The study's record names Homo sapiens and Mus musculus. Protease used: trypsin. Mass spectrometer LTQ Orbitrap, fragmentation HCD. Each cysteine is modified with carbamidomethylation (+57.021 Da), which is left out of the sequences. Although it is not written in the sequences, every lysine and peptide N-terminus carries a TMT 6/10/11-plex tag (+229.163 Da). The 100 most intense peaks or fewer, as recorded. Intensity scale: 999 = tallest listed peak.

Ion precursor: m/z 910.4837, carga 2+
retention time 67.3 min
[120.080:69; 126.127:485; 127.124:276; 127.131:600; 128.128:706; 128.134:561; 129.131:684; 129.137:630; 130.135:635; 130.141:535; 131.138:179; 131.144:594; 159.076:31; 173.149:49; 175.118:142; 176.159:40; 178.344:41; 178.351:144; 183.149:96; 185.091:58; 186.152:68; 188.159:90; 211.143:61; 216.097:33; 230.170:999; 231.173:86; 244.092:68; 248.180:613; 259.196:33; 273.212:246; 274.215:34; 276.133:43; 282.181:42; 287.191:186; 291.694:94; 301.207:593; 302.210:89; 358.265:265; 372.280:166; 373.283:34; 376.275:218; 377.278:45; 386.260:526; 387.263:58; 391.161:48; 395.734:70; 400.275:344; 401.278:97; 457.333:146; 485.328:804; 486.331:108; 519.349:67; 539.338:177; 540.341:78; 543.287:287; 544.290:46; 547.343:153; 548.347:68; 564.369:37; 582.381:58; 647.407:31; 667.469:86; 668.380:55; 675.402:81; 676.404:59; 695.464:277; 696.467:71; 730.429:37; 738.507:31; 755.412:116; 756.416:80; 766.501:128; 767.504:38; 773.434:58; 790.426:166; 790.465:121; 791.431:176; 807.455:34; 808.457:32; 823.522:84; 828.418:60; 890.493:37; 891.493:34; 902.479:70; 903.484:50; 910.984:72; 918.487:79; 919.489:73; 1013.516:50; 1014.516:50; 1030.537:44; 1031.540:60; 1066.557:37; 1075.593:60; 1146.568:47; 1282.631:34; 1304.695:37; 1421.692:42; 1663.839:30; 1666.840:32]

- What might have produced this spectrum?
  AVFQDQFSEYK (0.99)

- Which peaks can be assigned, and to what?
  Imm-F at 120.080 | reporter ion at 126.127 | reporter ion at 127.124 | reporter ion at 127.131 | reporter ion at 128.128 | reporter ion at 128.134 | reporter ion at 129.131 | reporter ion at 129.137 | reporter ion at 130.135 | reporter ion at 130.141 | reporter ion at 131.138 | reporter ion at 131.144 | cleaved tag at 230.170 | cleaved tag M+1 at 231.173 | a1 at 273.212 | a1 M+1 at 274.215 | b1 at 301.207 | b1 M+1 at 302.210 | y1-18 at 358.265 | a2 at 372.280 | a2 M+1 at 373.283 | y1 at 376.275 | y1 M+1 at 377.278 | internal FQD at 391.161 | b2 at 400.275 | b2 M+1 at 401.278 | a3 at 519.349 | y2 at 539.338 | y2 M+1 at 540.341 | b3 at 547.343 | b3 M+1 at 548.347 | a4 at 647.407 | y3 at 668.380 | b4 at 675.402 | b4 M+1 at 676.404 | y4 at 755.412 | y4 M+1 at 756.416 | b5 at 790.426 | a6 at 890.493 | a6 M+1 at 891.493 | y5 at 902.479 | y5 M+1 at 903.484 | b6 at 918.487 | b6 M+1 at 919.489 | y6-17 at 1013.516 | y6-17 M+1 at 1014.516 | y6 at 1030.537

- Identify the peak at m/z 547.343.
  Peak m/z 547.343 -> b3: the first 3 residues (AVF), charge 1+.